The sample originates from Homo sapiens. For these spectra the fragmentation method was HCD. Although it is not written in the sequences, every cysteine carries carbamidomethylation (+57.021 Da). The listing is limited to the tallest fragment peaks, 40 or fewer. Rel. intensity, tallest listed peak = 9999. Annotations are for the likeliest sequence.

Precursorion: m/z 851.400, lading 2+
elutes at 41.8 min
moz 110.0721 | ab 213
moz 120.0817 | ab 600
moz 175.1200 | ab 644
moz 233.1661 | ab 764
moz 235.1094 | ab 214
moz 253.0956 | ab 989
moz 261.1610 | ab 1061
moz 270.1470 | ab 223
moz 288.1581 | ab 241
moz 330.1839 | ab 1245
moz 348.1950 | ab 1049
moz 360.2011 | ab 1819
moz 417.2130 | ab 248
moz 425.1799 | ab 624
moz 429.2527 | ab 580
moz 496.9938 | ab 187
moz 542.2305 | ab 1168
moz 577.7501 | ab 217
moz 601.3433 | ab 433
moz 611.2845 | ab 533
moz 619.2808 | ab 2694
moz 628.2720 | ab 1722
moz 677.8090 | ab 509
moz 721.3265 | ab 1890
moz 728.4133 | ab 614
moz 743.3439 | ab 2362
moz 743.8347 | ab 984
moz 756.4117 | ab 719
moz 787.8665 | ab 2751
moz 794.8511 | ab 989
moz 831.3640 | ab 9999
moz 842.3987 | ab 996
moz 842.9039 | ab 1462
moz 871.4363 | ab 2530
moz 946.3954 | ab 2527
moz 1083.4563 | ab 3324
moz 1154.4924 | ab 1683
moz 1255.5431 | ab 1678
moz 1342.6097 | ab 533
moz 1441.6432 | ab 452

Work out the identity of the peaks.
{"110.0721": "imm H", "120.0817": "imm F", "175.1200": "y1", "233.1661": "a2", "235.1094": "internal FS", "253.0956": "internal HD", "261.1610": "b2", "270.1470": "internal SVT-H2O", "288.1581": "internal SVT", "330.1839": "b3-H2O", "348.1950": "b3", "360.2011": "y3", "425.1799": "internal TAHD", "429.2527": "b4-H2O", "542.2305": "y10++", "577.7501": "y11++", "601.3433": "b6-H2O", "619.2808": "y6", "628.2720": "y12++", "677.8090": "y13++", "721.3265": "y14++", "728.4133": "a7", "756.4117": "b7", "794.8511": "y15++", "831.3640": "y8", "842.3987": "p-H2O++", "842.9039": "p-H2O++ M+1", "871.4363": "b8", "946.3954": "y9", "1083.4563": "y10", "1154.4924": "y11", "1255.5431": "y12", "1342.6097": "b13", "1441.6432": "y14"}

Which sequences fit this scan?
IFSVTAHDPDSGDNAR, very strong